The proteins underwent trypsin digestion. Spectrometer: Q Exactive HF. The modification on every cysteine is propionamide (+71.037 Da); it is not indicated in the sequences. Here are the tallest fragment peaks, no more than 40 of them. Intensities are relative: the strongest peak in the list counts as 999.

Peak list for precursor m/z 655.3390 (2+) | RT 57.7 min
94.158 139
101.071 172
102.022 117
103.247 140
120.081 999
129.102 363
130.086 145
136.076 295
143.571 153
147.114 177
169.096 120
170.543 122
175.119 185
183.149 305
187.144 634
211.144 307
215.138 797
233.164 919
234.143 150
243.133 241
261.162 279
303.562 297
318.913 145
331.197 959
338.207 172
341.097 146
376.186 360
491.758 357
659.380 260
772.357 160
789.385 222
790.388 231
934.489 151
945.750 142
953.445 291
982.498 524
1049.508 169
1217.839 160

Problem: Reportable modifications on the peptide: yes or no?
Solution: Modifications to report: none.

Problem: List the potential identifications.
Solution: FLDFQGSAIPSK 0.99

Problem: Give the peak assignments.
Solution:
| m/z | ion |
|---|---|
| 101.071 | Q immonium |
| 120.081 | F immonium |
| 129.102 | y1-H2O |
| 130.086 | y1-NH3 |
| 147.114 | y1 |
| 233.164 | a2 |
| 234.143 | y2 |
| 261.162 | b2 |
| 331.197 | y3 |
| 376.186 | b3 |
| 659.380 | y7 |
| 934.489 | y9 |
| 1049.508 | y10 |

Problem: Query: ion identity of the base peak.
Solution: m/z 120.081, ion F immonium, the immonium ion of phenylalanine.